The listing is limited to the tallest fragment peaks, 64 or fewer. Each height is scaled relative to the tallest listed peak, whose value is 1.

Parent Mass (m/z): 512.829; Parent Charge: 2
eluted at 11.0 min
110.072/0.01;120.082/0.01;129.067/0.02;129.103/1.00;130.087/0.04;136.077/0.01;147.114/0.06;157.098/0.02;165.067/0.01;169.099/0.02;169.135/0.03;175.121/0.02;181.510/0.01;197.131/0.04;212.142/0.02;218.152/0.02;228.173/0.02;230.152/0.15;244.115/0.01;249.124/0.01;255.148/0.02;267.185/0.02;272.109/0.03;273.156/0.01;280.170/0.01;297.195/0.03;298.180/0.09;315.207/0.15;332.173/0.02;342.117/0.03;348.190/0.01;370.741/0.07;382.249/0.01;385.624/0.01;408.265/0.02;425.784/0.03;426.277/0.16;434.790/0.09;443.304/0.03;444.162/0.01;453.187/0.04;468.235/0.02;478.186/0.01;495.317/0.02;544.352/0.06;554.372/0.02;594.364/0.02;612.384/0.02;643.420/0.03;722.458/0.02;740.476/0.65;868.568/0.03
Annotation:
ion	m/z
y1 +K	147.114
y2 +A	218.152
y3 +P	315.207
y4 +K	443.304
y5 +T	544.352
y6 +V	643.420
y7 +P	740.476
y7^2	370.741
y8 +K	868.568
y8^2	434.790
b2 +GV	157.098
b4 +KP	382.249
y1-17	130.087
y3-18	297.195
y3-17	298.180
y4-17	426.277
y7-18	722.458
y8-18^2	425.784
b3-18	267.185
a2	129.103
internal-PA	169.099
internal-PV-28	169.135
internal-PV	197.131
internal-TK-18	212.142
internal-VK	228.173
internal-TK	230.152
internal-PVTKPA	594.364
Rank 1: GVKPVTKPAK (prob. 0.99)
Mods: none | Formula: C47H85N13O12 | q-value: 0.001 | Protein match: IP17216p (RpL23a, A1A6X4) | Location: 112-121 | Organism: Drosophila melanogaster | Neutral mass: 1023.643 Da | Order not fixed by the main ion series: G1-V2

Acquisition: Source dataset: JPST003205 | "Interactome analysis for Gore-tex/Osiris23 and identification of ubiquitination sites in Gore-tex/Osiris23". This sample is of Drosophila melanogaster origin. Sample details: strain: Schneider 2 (S2) cells; material: cultured cells; medium: Sf-900II serum-free medium. Digestion of the proteins employed trypsin.